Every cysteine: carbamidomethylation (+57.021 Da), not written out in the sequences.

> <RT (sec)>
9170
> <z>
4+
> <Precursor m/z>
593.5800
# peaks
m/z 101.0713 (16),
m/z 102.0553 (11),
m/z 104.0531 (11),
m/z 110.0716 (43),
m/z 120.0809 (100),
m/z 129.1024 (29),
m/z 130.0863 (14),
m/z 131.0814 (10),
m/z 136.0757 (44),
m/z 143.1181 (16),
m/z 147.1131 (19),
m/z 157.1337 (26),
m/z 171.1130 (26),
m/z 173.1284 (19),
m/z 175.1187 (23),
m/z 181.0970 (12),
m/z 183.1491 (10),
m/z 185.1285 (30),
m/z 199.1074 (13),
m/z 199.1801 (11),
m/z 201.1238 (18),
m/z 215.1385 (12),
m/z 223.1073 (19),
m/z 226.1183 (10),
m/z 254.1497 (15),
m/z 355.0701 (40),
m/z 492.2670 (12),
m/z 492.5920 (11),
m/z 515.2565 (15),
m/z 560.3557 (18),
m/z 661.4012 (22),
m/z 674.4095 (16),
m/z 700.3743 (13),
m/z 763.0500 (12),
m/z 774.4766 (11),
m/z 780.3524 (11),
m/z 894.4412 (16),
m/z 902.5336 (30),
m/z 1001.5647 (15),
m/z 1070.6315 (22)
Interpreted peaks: y1+ 175.1187 | y5+ 560.3557 | y6+ 661.4012 | y7+ 774.4766 | y8+ 902.5336 | y10+ 1070.6315 | y18++ 1001.5647 | y19+++ 700.3743 | b3-H2O+ 254.1497 | a2+ 131.0814 | imm Q 101.0713 | imm H 110.0716 | imm F 120.0809
Candidate sequences:
* ASLPTLGFTHFQPAQLTTVGKR picked at isotope +1 (0.90)
Intensity explained: 41%
Cleavages seen: 8 of 21
Organism: Homo sapiens
Observed mass: 2370.291 Da (M+1 peak)

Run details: Sample source (organism): Homo sapiens. Sample conditions: material: formalin-fixed paraffin-embedded tumor tissue; clinical group: diffuse large B-cell lymphoma; mixed: patient tumor and super-SILAC cell line standard; extract: tryptic peptides, strong anion exchange fractionation. The digest was prepared with trypsin. Peptides were fragmented with HCD.